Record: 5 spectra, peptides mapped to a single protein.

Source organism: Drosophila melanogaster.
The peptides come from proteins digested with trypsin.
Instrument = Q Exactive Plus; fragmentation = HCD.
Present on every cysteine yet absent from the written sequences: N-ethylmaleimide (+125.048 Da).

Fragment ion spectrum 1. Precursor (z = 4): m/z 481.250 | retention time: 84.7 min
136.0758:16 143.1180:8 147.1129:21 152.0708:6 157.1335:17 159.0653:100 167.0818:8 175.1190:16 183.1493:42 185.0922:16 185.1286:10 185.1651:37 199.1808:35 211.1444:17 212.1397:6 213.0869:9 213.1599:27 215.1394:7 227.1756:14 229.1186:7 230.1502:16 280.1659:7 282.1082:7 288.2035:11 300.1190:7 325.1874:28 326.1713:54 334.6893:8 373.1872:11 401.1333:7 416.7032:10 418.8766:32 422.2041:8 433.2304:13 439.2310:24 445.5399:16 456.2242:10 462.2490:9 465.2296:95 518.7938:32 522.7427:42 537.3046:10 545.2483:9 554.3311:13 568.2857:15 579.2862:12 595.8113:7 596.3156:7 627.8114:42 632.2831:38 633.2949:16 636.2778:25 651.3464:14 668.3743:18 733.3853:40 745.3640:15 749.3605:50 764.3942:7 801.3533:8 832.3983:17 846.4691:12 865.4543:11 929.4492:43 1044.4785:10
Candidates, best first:
#1 TKPLNNPLDPSLSNM[Oxidation]HK 99%
What each peak is: 147.1129: y1, 167.0818: int. PS-H2O, 183.1493: int. PL-CO, 185.0922: int. PS, 211.1444: int. PL, 212.1397: b2-H2O, 213.0869: int. DP, 229.1186: int. LD, 230.1502: b2, 282.1082: int. DPS-H2O, 300.1190: int. DPS, 325.1874: int. PLN, 326.1713: int. PLD, 334.6893: b6(2+), 373.1872: y6(2+), 416.7032: y7(2+), 418.8766: y11(3+), 433.2304: y8-CH4SO(2+), 439.2310: int. PLNN, 456.2242: y8-H2O(2+), 465.2296: y8(2+), 522.7427: y9(2+), 537.3046: b5-NH3, 545.2483: y4, 554.3311: b5, 568.2857: y5-CH4SO, 579.2862: y10(2+), 595.8113: y11-CH4SO(2+), 596.3156: y11-CH4SO(2+) isotope, 627.8114: y11(2+), 632.2831: y5, 651.3464: b6-NH3, 668.3743: b6, 745.3640: y6, 832.3983: y7, 865.4543: y8-CH4SO, 929.4492: y8, 1044.4785: y9

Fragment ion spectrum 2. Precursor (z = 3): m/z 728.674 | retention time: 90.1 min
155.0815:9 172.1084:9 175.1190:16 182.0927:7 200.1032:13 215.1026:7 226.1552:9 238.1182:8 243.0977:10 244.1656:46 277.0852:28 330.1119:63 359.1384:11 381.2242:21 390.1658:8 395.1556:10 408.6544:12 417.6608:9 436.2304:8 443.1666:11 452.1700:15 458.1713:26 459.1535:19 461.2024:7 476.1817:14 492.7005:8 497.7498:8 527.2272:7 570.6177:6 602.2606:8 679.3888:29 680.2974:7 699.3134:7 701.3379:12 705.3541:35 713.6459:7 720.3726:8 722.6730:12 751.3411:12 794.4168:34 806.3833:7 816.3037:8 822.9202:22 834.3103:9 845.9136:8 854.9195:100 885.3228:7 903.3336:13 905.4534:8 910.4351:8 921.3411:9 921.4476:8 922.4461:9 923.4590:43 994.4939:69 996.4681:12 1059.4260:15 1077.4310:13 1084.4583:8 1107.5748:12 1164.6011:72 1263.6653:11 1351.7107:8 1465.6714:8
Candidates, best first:
#1 QAM[Oxidation]EPGGM[Oxidation]SVGLAEDGQLHPK 99%
What each peak is: 155.0815: int. PG, 172.1084: a2, 182.0927: b2-H2O, 200.1032: b2, 226.1552: y2-H2O, 244.1656: y2, 277.0852: int. M[Oxidation]E, 330.1119: b3-NH3, 359.1384: int. PGGM[Oxidation], 381.2242: y3, 436.2304: int. GQLH, 458.1713: b4-H2O, 459.1535: b4-NH3, 476.1817: b4, 497.7498: y9(2+), 679.3888: y6, 722.6730: parent-H2O(3+), 794.4168: y7, 806.3833: y16(2+), 816.3037: b8-H2O, 822.9202: y17-CH4SO(2+), 834.3103: b8, 845.9136: y17-H2O(2+), 854.9195: y17(2+), 903.3336: b9-H2O, 905.4534: y8-H2O, 910.4351: y18-H2O(2+), 921.3411: b9, 923.4590: y8, 994.4939: y9, 1059.4260: b11-H2O, 1077.4310: b11, 1107.5748: y10, 1164.6011: y11, 1263.6653: y12

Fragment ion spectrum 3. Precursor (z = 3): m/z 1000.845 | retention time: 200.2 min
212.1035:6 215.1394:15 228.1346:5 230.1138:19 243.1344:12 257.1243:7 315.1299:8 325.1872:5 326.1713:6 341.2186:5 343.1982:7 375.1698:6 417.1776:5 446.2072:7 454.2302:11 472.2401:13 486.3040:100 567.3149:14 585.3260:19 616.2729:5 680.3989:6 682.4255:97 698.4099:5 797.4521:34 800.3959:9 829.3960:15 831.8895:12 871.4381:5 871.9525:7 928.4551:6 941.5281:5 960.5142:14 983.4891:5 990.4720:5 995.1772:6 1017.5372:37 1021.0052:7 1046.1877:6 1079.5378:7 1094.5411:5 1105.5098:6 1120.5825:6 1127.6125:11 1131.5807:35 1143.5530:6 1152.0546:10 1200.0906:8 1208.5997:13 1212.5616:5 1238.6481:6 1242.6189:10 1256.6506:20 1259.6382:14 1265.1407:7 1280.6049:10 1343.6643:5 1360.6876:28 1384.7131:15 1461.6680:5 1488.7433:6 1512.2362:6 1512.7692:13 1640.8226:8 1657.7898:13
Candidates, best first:
#1 ELTQIIDKWEQQQTQNGYDPVPTLR 99%
What each peak is: 212.1035: int. TQ-H2O, 215.1394: a2, 230.1138: int. TQ, 243.1344: b2, 257.1243: int. QQ, 325.1872: int. LTQ-H2O, 326.1713: b3-H2O, 343.1982: int. LTQ, 454.2302: b4-H2O, 472.2401: b4, 486.3040: y4, 567.3149: b5-H2O, 585.3260: b5, 680.3989: b6-H2O, 682.4255: y6, 698.4099: b6, 797.4521: y7, 800.3959: y14-NH3(2+), 871.4381: b14(2+), 928.4551: y16-H2O(2+), 941.5281: b8, 960.5142: y8, 983.4891: b16-H2O(2+), 1017.5372: y9, 1021.0052: b17(2+), 1094.5411: y18(2+), 1127.6125: b9, 1131.5807: y10, 1143.5530: y19-NH3(2+), 1152.0546: y19(2+), 1200.0906: y20-NH3(2+), 1208.5997: y20(2+), 1238.6481: b10-H2O, 1242.6189: y11-NH3, 1256.6506: b10, 1259.6382: y11, 1265.1407: y21(2+), 1343.6643: y12-NH3, 1360.6876: y12, 1384.7131: b11, 1488.7433: y13, 1512.7692: b12, 1640.8226: b13
Likely interfering peptide: GAADFTAQVIVLNHPGQIANGYTPVLDCHTAHIACK (4+, m/z 999.74): 315.1299: b4, 375.1698: y2, 446.2072: y3, 1461.6680: y11, 1657.7898: y13

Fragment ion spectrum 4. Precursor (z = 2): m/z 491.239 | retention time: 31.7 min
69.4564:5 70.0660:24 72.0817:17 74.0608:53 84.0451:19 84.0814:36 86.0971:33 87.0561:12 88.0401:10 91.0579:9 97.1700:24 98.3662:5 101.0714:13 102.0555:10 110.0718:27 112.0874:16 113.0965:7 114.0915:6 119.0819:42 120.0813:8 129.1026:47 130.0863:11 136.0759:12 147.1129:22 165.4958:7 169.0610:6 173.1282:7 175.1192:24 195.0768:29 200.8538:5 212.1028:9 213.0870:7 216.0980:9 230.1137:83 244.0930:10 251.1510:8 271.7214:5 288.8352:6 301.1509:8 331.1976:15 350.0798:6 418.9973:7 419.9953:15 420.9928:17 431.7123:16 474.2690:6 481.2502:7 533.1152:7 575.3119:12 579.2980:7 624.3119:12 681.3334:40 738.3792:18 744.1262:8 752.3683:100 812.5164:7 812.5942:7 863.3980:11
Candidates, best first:
#1 TQAGFNTSR 95%
What each peak is: 74.0608: a1, 84.0451: imm. Q-NH3, 87.0561: imm. N, 101.0714: imm. Q, 112.0874: imm. R-NH3, 120.0813: imm. F, 175.1192: y1, 212.1028: b2-H2O, 213.0870: b2-NH3, 230.1137: b2, 301.1509: b3, 431.7123: y8-H2O(2+), 624.3119: y5, 681.3334: y6, 752.3683: y7, 863.3980: y8-NH3

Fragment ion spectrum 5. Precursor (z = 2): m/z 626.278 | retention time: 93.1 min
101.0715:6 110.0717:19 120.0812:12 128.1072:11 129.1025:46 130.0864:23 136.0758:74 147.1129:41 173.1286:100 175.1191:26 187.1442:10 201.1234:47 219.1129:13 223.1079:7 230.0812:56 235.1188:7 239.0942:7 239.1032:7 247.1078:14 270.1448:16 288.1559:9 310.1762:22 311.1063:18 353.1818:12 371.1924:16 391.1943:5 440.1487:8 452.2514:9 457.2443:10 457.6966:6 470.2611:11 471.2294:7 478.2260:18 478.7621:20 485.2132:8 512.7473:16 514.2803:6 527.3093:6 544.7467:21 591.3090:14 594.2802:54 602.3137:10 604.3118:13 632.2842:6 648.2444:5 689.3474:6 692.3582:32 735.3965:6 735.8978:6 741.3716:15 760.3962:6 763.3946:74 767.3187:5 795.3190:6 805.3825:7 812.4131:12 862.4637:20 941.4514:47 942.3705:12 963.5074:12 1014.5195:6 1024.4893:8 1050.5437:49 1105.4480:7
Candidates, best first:
#1 YM[Oxidation]EAHFFYK 99%
What each peak is: 110.0717: imm. H, 120.0812: imm. F, 129.1025: y1-H2O, 130.0864: y1-NH3, 136.0758: imm. Y, 147.1129: y1, 247.1078: b2-CH4SO, 310.1762: y2, 311.1063: b2, 371.1924: y5(2+), 440.1487: b3, 457.2443: y3, 471.2294: y7(2+), 485.2132: int. EAHF, 512.7473: y8-CH4SO(2+), 544.7467: y8(2+), 594.2802: parent-CH4SO(2+), 604.3118: y4, 648.2444: b5, 741.3716: y5, 767.3187: a6, 795.3190: b6, 812.4131: y6, 941.4514: y7, 1024.4893: y8-CH4SO, 1105.4480: b8
Likely interfering peptide: SISTVATLSTDR (2+, m/z 625.83): 175.1191: y1, 201.1234: b2, 288.1559: b3, 391.1943: y3, 478.2260: y4, 591.3090: y5, 692.3582: y6, 763.3946: y7, 862.4637: y8, 963.5074: y9, 1050.5437: y10

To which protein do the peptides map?
Protein mahjong (mahj, Q9W2F2).